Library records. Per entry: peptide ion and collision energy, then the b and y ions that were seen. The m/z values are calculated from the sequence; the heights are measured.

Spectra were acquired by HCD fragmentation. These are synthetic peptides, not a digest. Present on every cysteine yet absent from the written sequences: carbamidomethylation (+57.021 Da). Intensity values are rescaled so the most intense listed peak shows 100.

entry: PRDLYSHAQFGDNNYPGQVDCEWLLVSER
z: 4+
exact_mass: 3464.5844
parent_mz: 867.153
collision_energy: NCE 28
mz: [175.119,304.162,369.188,391.194,490.262,534.765,539.246,603.346,608.299,636.810,645.336,694.323,716.430,732.367,751.345,808.366,844.409,869.426,889.898,902.509,940.464,966.935,1030.964,1068.522,1080.498,1138.012,1191.583,1215.591,1282.548,1306.610,1367.619,1375.588,1387.639,1405.678,1687.811]
intensity: [17,9,7,67,51,20,5,65,8,5,11,19,34,6,25,79,35,12,100,34,11,6,20,10,9,11,23,8,24,39,5,8,10,19,10]
label: ["y1","y2","b3","y3","y4","b9^2","b14^3","y5","b10^2","b11^2","b5","b12^2","y6","b6","b13^2","b14^2","y14^2","b7","b15^2","y7","b8","b17^2","b18^2","b9","b19^2","b20^2","y9","b10","b22^2","y10","y23^2","b23^2","b12","y11","y14"]

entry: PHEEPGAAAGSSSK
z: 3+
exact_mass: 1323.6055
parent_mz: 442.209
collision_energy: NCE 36
mz: [147.113,234.145,235.119,295.632,321.177,324.143,359.661,364.162,408.209,465.230,493.204,536.267,607.305,647.278,678.342,718.315,735.363,789.353]
intensity: [23,35,70,17,26,5,5,21,22,100,56,79,38,55,5,47,7,18]
label: ["y1","y2","b2","b5^2","y3","b6^2","b7^2","b3","y4","y5","b4","y6","y7","b6","y8","b7","y9","b8"]

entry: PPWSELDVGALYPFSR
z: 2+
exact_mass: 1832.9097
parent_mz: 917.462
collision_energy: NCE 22
mz: [175.119,195.113,381.192,506.272,597.267,669.336,710.351,820.409,825.378,853.457,868.936,910.478,924.446,1009.547,1052.505,1124.573,1165.589,1237.658,1328.652,1366.700,1453.732]
intensity: [8,3,13,65,21,40,22,33,85,12,100,82,42,84,7,26,27,25,40,8,16]
label: ["y1","b2","b3","y4","b5","y5","b6","y14^2","b7","y7","y15^2","y8","b8","y9","b10","y10","b11","y11","b12","y12","y13"]

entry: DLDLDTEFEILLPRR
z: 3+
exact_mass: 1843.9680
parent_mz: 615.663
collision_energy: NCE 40
mz: [175.119,229.118,327.724,344.145,384.266,428.273,448.787,522.322,541.357,586.843,637.367,654.441,694.880,751.422,767.525,808.936,865.478,896.568,1043.636]
intensity: [100,70,4,42,19,25,5,29,14,18,82,14,45,32,10,54,5,15,8]
label: ["y1","b2","y5^2","b3","y6^2","y3","y7^2","y8^2","y4","y9^2","y10^2","y5","y11^2","y12^2","y6","y13^2","y14^2","y7","y8"]

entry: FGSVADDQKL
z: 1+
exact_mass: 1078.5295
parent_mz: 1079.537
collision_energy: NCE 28
mz: [205.097,260.197,292.129,388.255,391.198,462.235,503.282,577.262,618.309,689.346,692.289,788.415,820.347,875.447,932.468,948.442]
intensity: [4,23,16,68,11,17,74,31,66,84,82,21,58,30,12,100]
label: ["b2","y2","b3","y3","b4","b5","y4","b6","y5","y6","b7","y7","b8","y8","y9","b9"]

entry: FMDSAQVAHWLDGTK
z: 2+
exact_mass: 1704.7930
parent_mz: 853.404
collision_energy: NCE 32
mz: [147.113,248.160,279.116,305.182,394.143,420.209,481.175,513.772,533.293,552.212,577.801,613.320,656.836,680.271,714.349,719.372,779.339,779.870,850.376,856.431,927.468,987.435,1026.537,1154.595,1173.515,1225.632,1286.599,1312.664,1401.626,1427.691,1458.647,1559.695]
intensity: [33,10,32,74,39,38,14,3,32,12,6,8,24,15,29,62,12,14,7,59,100,13,55,30,9,22,9,18,15,31,5,6]
label: ["y1","y2","b2","y3","b3","y4","b4","y9^2","y5","b5","y10^2","y11^2","y12^2","b6","y13^2","y6","b7","y14^2","b8","y7","y8","b9","y9","y10","b10","y11","b11","y12","b12","y13","b13","b14"]

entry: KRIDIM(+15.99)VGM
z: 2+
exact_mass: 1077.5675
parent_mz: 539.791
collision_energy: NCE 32
mz: [150.058,207.080,285.203,306.148,313.703,387.221,398.287,436.755,453.184,465.266,475.744,513.314,566.268,626.398,773.434,872.502,929.524,950.480]
intensity: [65,67,5,20,4,84,2,36,6,21,2,45,2,35,100,23,19,2]
label: ["y1","y2","b2","y3","b5^2","b6^2","b3","b7^2","y4","b8^2","y8^2","b4","y5","b5","b6","b7","b8","y8"]

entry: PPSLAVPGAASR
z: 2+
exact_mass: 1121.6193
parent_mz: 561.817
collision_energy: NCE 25
mz: [175.119,195.113,282.145,395.229,466.266,513.291,558.299,565.334,657.368,728.405,841.489,928.521,1025.574]
intensity: [6,6,6,7,19,90,100,55,25,36,7,22,28]
label: ["y1","b2","b3","b4","b5","y11^2","y6","b6","y7","y8","y9","y10","y11"]

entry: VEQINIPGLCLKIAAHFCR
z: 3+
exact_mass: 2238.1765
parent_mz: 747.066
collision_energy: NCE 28
mz: [175.119,229.118,335.150,357.177,381.179,470.261,482.218,584.304,619.277,638.326,690.314,694.868,697.388,723.379,761.351,771.905,828.447,874.435,885.469,942.011,1002.530,1006.040,1070.561,1115.614,1542.803]
intensity: [1,12,1,25,1,3,1,5,2,2,3,1,8,3,5,100,12,5,32,19,2,8,2,1,2]
label: ["y1","b2","y2","b3","y6^2","b4","y3","b5","y4","y10^2","y5","y11^2","b6","y12^2","y6","y13^2","y14^2","y7","y15^2","y16^2","y8","y17^2","y18^2","y9","y13"]

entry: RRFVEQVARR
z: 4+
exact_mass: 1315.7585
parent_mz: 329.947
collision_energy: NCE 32
mz: [154.097,157.108,175.119,187.120,230.643,251.166,280.177,313.210,315.196,344.698,379.717,387.560,402.257,408.727,429.251,493.780,501.326,502.785]
intensity: [2,24,100,19,7,8,18,3,19,45,30,15,13,22,15,4,4,13]
label: ["b3^3","b2^2","y1","b4^3","b3^2","y4^2","b4^2","b2","y5^2","b5^2","y6^2","y9^3","y3","b6^2","y7^2","b8^2","y4","y8^2"]

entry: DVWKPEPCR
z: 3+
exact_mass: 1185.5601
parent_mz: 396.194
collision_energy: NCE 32
mz: [175.119,215.103,216.605,281.126,329.652,335.150,393.700,432.202,486.740,561.245,658.298,786.393]
intensity: [6,5,2,1,4,3,6,33,1,3,100,2]
label: ["y1","b2","y3^2","y4^2","y5^2","y2","y6^2","y3","y7^2","y4","y5","y6"]

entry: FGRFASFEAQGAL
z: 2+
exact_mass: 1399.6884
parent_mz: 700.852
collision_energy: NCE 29
mz: [132.102,203.139,205.097,260.160,333.672,361.198,388.219,407.206,459.256,471.727,507.246,508.267,571.275,579.304,588.299,599.786,635.304,666.336,735.367,813.404,822.399,893.436,942.447,1013.484,1040.505,1141.542,1196.606,1198.564,1269.601]
intensity: [67,37,2,25,1,12,22,7,10,61,53,6,36,29,2,100,10,20,1,31,1,1,79,65,1,55,1,24,11]
label: ["y1","y2","b2","y3","b6^2","b3","y4","b7^2","y5","b8^2","b9^2","b4","b10^2","b5","y6","b11^2","b12^2","b6","y7","b7","y8","y9","b8","b9","y10","b10","y11","b11","b12"]

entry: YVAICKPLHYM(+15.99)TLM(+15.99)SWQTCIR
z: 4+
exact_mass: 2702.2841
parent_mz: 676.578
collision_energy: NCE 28
mz: [175.119,224.620,263.139,275.144,288.203,334.176,339.174,432.213,447.260,448.234,549.281,585.287,607.291,623.326,747.368,803.910,847.414,863.419,877.427,920.943,950.451]
intensity: [16,2,32,5,10,26,4,4,6,21,100,5,8,4,20,16,5,9,25,24,13]
label: ["y1","y3^2","b2","y4^2","y2","b3","y5^2","y6^2","b4","y3","y4","b14^3","b5","b10^2","b12^2","b13^2","y20^3","y6","b14^2","b15^2","y7"]